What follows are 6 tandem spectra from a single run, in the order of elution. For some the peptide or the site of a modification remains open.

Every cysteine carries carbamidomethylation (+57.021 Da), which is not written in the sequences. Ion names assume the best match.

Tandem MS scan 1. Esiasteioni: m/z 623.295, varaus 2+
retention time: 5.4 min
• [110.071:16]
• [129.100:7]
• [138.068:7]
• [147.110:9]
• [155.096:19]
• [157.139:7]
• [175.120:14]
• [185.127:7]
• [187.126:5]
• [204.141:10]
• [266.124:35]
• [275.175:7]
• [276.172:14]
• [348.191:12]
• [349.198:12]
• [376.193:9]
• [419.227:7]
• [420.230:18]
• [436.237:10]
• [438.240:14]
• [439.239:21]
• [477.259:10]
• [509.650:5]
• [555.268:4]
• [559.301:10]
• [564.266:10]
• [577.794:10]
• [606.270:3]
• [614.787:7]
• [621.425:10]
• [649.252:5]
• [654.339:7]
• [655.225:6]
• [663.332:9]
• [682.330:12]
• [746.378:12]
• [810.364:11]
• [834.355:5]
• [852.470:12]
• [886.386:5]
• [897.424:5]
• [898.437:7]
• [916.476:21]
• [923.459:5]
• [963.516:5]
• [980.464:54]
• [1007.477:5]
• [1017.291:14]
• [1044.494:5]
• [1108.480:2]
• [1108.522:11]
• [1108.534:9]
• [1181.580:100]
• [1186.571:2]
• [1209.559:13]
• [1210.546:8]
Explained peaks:
175.120 y1 +R
564.266 y5
663.332 y6 +V
810.364 y7 +M[Oxidation]
923.459 y8 +I
980.464 y9 +G
1108.522 y10 +Q
266.124 b2 +HQ
436.237 b4 +GI
682.330 b6 +M[Oxidation]V
886.386 b8 +GM[Oxidation]
916.476 y9-64
1007.477 b10-64
654.339 a6
614.787 precursor-17^2
110.071 imm. H
Plausible peptides: {"HQGIM[Oxidation]VGM[Oxidation]GQR": "99%"}

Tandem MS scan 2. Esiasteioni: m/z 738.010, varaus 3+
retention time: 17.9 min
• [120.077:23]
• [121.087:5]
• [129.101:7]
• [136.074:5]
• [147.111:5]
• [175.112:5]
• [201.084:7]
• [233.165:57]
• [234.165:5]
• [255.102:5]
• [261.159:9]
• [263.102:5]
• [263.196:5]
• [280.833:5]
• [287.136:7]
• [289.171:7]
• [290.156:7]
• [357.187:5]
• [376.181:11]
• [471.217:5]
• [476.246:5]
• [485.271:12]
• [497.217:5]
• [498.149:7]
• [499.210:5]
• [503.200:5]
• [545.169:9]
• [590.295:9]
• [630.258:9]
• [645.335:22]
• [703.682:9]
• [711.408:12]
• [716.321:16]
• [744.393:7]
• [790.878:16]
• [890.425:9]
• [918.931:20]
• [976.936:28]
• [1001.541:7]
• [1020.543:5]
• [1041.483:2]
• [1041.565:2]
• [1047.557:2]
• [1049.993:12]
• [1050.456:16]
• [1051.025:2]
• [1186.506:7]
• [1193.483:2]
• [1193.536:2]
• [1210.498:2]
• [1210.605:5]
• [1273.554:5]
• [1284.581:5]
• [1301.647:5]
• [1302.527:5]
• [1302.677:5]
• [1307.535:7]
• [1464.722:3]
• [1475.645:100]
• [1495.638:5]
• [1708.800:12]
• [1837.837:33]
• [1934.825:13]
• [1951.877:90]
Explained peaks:
645.335 y6
744.393 y7 +V
1001.541 y9 +KE
1301.647 y12 +GNE
1464.722 y13 +Y
1708.800 y15 +ED
890.425 y16^2 +A
918.931 y17^2 +G
1951.877 y18 +D
1049.993 y19^2 +F
261.159 b2 +LF
376.181 b3 +D
1934.825 y18-17
1193.483 b11-18
233.165 a2
136.074 imm. Y
Plausible peptides: {"LFDGAEDYGNEKEVGEGINR": "90%"}

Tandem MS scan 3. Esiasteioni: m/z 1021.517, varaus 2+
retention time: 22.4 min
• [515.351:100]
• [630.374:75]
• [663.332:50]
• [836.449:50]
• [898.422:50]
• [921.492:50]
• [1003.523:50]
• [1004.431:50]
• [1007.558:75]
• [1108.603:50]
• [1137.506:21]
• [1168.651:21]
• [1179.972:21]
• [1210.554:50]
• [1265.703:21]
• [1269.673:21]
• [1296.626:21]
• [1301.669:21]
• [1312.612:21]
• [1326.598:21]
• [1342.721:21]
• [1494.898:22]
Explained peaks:
515.351 y5
630.374 y6 +D
1007.558 y9 +EFT
1108.603 y10 +T
898.422 y18-17^2
Plausible peptides: {"TKDIGGSSSTTEFTDAILAK": "60%", "something else": "40%"}

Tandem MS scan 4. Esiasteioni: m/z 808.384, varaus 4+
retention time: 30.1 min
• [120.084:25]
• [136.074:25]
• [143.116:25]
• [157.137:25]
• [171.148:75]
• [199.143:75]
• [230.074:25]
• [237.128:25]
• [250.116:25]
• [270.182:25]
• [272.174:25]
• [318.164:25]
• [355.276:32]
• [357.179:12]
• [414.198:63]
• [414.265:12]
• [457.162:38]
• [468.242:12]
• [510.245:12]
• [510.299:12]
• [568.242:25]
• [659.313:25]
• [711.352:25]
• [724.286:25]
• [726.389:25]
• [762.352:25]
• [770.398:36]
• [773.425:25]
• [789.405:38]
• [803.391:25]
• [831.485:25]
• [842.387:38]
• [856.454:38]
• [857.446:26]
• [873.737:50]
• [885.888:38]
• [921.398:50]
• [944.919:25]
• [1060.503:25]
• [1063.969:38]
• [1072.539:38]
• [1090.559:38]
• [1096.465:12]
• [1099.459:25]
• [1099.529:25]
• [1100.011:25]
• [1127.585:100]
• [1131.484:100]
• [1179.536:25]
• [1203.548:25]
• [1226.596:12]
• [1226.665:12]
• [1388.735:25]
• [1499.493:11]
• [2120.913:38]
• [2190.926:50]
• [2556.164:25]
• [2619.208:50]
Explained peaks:
1226.596 y10
842.387 y13^2 +YM[Oxidation]F
885.888 y14^2 +S
921.398 y15^2 +A
2190.926 y18 +ADY
1131.484 y19^2 +A
2619.208 y22 +PFI
873.737 y22^3
199.143 b2 +VV
270.182 b3 +A
856.454 b8
1226.665 b12
1179.536 y20-17^2
171.148 a2
414.198 int(AIND)
136.074 imm. Y
Plausible peptides: {"VVAINDPFIAADYASYM[Oxidation]FKYDSTHGQYK": "90%"}

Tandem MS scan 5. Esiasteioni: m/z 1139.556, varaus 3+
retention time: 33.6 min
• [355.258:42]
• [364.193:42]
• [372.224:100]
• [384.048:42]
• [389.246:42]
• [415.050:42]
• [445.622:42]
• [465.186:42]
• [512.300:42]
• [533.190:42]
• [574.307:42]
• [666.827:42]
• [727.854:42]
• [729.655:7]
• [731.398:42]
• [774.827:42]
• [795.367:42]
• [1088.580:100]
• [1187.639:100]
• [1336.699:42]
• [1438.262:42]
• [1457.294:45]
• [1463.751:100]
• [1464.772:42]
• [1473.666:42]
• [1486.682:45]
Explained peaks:
389.246 y3 +LTR
731.398 y7
1088.580 y10 +IED
1187.639 y11 +V
1463.751 y13 +EF
364.193 b3 +TVY
372.224 y3-17
Plausible peptides: {"TVYVEHDIDGTHADTTVVEFVIEDGEVGLTR": "60%", "something else": "40%"}

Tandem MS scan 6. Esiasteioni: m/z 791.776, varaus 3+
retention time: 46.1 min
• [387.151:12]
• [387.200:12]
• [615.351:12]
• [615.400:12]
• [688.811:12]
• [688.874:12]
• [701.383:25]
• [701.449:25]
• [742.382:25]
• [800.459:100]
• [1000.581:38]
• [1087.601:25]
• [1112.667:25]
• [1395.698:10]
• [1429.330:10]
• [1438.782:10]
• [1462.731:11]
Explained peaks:
701.383 y7
800.459 y8 +V
1000.581 y10 +TV
1087.601 y11 +S
1112.667 b11
387.200 b4-17
Plausible peptides: {"KGFAIPAINVTSSSTVVAALEAAR": "60%", "something else": "40%"}

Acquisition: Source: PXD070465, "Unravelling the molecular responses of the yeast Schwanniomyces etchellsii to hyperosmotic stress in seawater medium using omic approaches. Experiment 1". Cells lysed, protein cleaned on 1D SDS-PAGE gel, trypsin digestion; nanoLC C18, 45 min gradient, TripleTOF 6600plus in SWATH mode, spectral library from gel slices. The sample: organism: Schwanniomyces etchellsii; strain: CECT 11406; material: yeast cells. The enzyme used for digestion was trypsin. Run on TripleTOF 6600+.